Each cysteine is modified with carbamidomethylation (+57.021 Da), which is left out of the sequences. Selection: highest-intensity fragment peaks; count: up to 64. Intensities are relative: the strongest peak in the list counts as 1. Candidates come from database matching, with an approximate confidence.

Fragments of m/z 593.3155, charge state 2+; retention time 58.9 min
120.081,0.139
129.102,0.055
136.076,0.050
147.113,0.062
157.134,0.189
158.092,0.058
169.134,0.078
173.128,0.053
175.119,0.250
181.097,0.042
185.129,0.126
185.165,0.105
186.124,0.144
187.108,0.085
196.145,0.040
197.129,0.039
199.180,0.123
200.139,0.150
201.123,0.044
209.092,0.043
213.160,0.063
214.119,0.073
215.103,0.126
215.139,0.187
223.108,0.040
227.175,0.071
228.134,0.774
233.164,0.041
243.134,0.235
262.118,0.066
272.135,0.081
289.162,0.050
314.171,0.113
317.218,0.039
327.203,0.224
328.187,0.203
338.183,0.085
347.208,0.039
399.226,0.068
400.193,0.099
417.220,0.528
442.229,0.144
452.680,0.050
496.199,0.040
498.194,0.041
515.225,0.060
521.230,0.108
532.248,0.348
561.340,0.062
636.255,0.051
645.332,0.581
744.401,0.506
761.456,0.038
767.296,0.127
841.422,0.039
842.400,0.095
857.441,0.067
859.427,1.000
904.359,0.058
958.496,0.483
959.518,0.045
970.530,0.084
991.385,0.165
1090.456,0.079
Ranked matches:
#1 [Carbamyl]-AIVDVIDQNR	confident, 99%
PTMs: carbamylation on the N-terminus | Formula: C49H84N16O18 | Precursor error: +1.3 ppm | Intensity explained: 66% | Backbone bonds with an ion: 8 of 9 | Protein match: Large ribosomal subunit protein eL14 (RPL14, P50914) | Species: Homo sapiens | Neutral mass: 1184.616 Da
Interpreted peaks: 859.43 -> y7 | 228.13 -> b2 | 645.33 -> y5 | 417.22 -> y3 | 744.40 -> y6 | 958.50 -> y8 | 532.25 -> y4 | 175.12 -> y1 | 327.20 -> b3 | 328.19 -> int. IVD | 200.14 -> a2 | 442.23 -> b4 | 215.10 -> int. VD | 314.17 -> int. VDV | 185.17 -> int. IV-CO | 400.19 -> y3-NH3 | 842.40 -> y7-NH3 | 187.11 -> int. VD-CO | 272.14 -> y2-NH3 | 213.16 -> int. IV | 515.23 -> y4-NH3 | 158.09 -> y1-NH3 | 289.16 -> y2 | 841.42 -> y7-H2O

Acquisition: Sample species: Homo sapiens. Sample conditions: clinical group: histologically normal; time: adult; material: monocytes; extract: basic reversed-phase peptide fractionation; method: basic reversed-phase fractionation, LTQ Orbitrap Elite; fraction: 04. For these spectra the fragmentation method was HCD.